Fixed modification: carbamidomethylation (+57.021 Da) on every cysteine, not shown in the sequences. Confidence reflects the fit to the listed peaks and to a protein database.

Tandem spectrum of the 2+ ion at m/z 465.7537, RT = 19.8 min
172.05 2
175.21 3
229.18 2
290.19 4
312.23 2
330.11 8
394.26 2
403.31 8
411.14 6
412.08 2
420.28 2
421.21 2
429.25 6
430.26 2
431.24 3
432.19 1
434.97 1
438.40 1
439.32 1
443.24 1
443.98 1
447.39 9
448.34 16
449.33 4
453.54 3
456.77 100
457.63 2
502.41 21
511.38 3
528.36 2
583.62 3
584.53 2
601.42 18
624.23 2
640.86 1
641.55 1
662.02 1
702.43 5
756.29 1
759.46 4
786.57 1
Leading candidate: NGGTVVLDR (99%)
Mods: none; Chemical formula: C38H67N13O14; Calculated mass: 929.4930 Da; Precursor mass error: -0.2 ppm; Backbone bonds with an ion: 7 of 8; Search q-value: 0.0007; Neutral mass: 929.493 Da; Specificity: one end was not made by the enzyme; Residues the ladder does not order: N1-G2
Fragment annotation: 175.21 = y1, 290.19 = y2, 403.31 = y3, 502.41 = y4, 601.42 = y5, 702.43 = y6, 759.46 = y7, 229.18 = b3, 330.11 = b4, 429.25 = b5, 528.36 = b6, 312.23 = b4-H2O, 411.14 = b5-H2O, 511.38 = b6-NH3, 456.77 = precursor-H2O++, 430.26 = b5 M+1

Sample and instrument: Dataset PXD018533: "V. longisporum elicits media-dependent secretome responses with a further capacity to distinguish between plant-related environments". Sample: Verticillium longisporum. The peptides come from proteins digested with trypsin. Spectra from LTQ Orbitrap Velos, fragmentation method CID. Fragments were measured at unit resolution, so match them within 0.5 m/z.